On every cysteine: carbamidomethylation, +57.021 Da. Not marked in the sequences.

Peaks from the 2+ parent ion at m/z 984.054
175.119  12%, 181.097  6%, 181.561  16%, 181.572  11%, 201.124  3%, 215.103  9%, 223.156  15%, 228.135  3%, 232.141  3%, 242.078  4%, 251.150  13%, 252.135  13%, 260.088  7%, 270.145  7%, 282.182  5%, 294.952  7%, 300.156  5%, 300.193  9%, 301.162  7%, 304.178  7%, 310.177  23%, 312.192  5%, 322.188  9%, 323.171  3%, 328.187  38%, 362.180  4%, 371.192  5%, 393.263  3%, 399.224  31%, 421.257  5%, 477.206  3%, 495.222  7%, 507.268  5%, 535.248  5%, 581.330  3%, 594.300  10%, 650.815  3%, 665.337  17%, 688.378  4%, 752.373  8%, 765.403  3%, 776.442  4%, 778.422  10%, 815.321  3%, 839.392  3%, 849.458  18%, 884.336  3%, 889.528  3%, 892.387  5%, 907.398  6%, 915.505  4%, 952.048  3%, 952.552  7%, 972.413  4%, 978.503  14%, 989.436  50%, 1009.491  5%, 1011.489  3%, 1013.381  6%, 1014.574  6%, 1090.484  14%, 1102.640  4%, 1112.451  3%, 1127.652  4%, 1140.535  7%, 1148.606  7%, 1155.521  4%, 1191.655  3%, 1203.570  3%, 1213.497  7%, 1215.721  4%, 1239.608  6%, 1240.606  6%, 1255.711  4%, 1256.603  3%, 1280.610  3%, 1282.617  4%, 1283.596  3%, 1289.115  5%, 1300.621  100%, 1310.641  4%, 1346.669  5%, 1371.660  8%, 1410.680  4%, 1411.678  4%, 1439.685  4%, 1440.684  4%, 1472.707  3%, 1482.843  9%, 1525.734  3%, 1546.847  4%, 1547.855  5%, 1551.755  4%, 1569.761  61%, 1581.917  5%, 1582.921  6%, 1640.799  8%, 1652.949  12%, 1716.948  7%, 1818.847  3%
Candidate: HIAVGK[Acetyl]QIVNIPSFM[Oxidation]VR, strong
Modifications: acetylation on K6 and oxidation on M15
Chemical formula: C89H147N25O23S
Bonds covered: 8 of 16
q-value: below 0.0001
Peak assignments:
  175.119 y1
  223.156 a2
  251.150 b2
  304.178 b3-H2O
  322.188 b3
  393.263 a4
  421.257 b4
  688.378 y6-CH4SO
  752.373 y6
  776.442 b7
  889.528 b8
  915.505 y8-CH4SO
  952.048 precursor-CH4SO 2+
  1014.574 y9-CH4SO
  1102.640 b10
  1127.652 y10-CH4SO
  1191.655 y10
  1215.721 b11
  1255.711 y11-CH4SO
  1482.843 y13-CH4SO
  1581.917 y14-CH4SO
  1582.921 y14-CH4SO isotope
  1652.949 y15-CH4SO
  1716.948 y15

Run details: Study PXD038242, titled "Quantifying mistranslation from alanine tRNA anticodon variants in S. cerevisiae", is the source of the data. Sample source (organism): Saccharomyces cerevisiae. Sample details: material: cells; medium: medium lacking leucine and uracil. Proteins were subjected to digestion with trypsin. MS2 spectra: HCD, acquired on Orbitrap Eclipse.